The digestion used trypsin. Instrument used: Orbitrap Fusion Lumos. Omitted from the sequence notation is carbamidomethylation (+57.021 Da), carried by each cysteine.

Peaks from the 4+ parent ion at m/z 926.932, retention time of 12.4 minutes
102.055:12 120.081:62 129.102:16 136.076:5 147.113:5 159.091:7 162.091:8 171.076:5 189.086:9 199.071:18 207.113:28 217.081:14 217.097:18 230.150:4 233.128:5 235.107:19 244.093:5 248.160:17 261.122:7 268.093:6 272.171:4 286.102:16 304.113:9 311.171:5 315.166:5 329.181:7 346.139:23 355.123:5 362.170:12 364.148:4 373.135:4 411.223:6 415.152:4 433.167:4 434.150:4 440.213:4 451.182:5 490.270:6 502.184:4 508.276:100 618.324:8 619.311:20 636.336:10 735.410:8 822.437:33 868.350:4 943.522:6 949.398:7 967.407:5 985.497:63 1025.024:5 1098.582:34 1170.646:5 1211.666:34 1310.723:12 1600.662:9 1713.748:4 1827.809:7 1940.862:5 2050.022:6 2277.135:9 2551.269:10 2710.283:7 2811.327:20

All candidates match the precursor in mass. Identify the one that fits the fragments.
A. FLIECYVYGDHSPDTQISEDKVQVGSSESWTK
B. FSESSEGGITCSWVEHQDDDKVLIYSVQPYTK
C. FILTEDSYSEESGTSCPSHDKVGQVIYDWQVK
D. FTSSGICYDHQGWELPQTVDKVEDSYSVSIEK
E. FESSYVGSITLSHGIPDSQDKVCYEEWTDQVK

Choose B, FSESSEGGITCSWVEHQDDDKVLIYSVQPYTK.

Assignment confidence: near certain, 99%
Interpreted peaks: 508.28 = y4, 985.50 = y8, 120.08 = imm(F), 1098.58 = y9, 1211.67 = y10, 822.44 = y7, 207.11 = a2, 346.14 = b3-H2O, 619.31 = y5-NH3, 2811.33 = y23, 235.11 = b2, 217.10 = b2-H2O, 199.07 = internal-SE-H2O, 248.16 = y2, 286.10 = internal-SES-H2O, 129.10 = y1-H2O, 217.08 = internal-SE, 362.17 = internal-PYT, 1310.72 = y11, 102.06 = imm(E), 636.34 = y5, 189.09 = internal-SE-CO, 304.11 = internal-SES, 2277.14 = y19, 618.32 = y5-H2O, 159.09 = imm(W), 261.12 = internal-PY, 329.18 = internal-GGIT, 2710.28 = y22, 411.22 = y3, 490.27 = y4-H2O, 233.13 = internal-PY-CO, 1025.02 = y17++, 136.08 = imm(Y), 244.09 = internal-QD, 315.17 = internal-SVQ, 451.18 = b4, 147.11 = y1, 433.17 = b4-H2O, 364.15 = b3, 230.15 = y2-H2O, 434.15 = internal-CSW